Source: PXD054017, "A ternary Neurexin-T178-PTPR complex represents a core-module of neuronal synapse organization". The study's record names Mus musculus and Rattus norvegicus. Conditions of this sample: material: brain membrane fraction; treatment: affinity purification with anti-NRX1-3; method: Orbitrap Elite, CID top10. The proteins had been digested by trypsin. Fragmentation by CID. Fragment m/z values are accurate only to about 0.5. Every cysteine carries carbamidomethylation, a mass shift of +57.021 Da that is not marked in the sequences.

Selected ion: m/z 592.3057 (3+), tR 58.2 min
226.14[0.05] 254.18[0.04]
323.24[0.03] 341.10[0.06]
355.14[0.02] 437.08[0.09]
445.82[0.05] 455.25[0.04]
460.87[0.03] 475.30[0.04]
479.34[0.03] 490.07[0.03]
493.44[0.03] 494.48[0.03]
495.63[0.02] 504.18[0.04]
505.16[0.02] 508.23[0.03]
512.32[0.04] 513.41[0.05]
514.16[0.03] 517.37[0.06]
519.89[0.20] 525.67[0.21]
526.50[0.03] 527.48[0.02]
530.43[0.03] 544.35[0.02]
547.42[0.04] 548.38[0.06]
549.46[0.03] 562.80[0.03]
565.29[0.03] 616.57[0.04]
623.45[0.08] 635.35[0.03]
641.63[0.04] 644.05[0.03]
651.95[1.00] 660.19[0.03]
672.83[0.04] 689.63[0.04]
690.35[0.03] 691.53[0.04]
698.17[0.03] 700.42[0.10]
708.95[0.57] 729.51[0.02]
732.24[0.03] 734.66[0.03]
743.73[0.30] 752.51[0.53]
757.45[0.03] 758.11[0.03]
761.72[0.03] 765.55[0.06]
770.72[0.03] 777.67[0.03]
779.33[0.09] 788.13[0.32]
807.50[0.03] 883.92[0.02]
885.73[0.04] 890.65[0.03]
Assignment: EAASNGVLLLMEREDK, 99%
PTMs: none | Elemental formula: C74H127N21O27S | Error: +1.2 ppm | Bonds covered: 7 of 15 | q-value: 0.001 | Precursor neutral mass: 1773.895 Da | Order not shown by the fragments: E1-A2, V7-L10, M11-E12, R13-K16
Annotation: 651.95 y11²⁺, 708.95 y12²⁺, 752.51 y13²⁺, 788.13 y14²⁺, 525.67 y14³⁺, 519.89 y14-H2O³⁺, 779.33 y14-H2O²⁺ or y14-NH3²⁺, 623.45 y10²⁺, 547.42 y4, 807.50 y6